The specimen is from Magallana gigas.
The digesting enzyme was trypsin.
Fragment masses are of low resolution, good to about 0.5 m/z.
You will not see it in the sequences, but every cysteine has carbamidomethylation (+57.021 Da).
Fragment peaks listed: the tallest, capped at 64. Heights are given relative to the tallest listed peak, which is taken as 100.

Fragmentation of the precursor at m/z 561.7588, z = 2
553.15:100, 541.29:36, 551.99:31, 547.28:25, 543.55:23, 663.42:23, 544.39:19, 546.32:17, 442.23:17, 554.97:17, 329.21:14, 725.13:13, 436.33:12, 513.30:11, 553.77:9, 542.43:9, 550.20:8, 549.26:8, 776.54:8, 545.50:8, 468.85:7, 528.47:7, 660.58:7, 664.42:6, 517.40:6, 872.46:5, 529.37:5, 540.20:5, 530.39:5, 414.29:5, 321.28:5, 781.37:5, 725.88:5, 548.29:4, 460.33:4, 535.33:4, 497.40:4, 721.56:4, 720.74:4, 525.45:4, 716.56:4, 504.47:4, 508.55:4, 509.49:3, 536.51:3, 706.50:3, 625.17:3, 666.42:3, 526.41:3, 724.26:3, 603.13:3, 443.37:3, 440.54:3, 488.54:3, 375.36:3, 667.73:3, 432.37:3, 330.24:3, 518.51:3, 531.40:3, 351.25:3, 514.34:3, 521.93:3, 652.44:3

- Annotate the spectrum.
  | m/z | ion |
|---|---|
| 553.15 | prec-18(2+) |
| 541.29 | b5-18 |
| 547.28 | y5-17 |
| 663.42 | y6 |
| 546.32 | y5-18 |
| 442.23 | b4-18 |
| 329.21 | b3-18 |
| 436.33 | y4 |
| 542.43 | b5-18 isotope |
| 776.54 | y7 |
| 664.42 | y6 isotope |
| 872.46 | b8-17 |
| 321.28 | y3 |
| 548.29 | y5-17 isotope |
| 460.33 | b4 |
| 443.37 | b4-18 isotope |
| 432.37 | a4 |

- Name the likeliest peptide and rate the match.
  EGCLVQDSSK
Probability correct: 99%

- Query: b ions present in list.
  b4.

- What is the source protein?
  Myotubularin phosphatase domain-containing protein (A0A8W8MJA8), residues 461 to 470 (not unique: other genes encoding it, 10).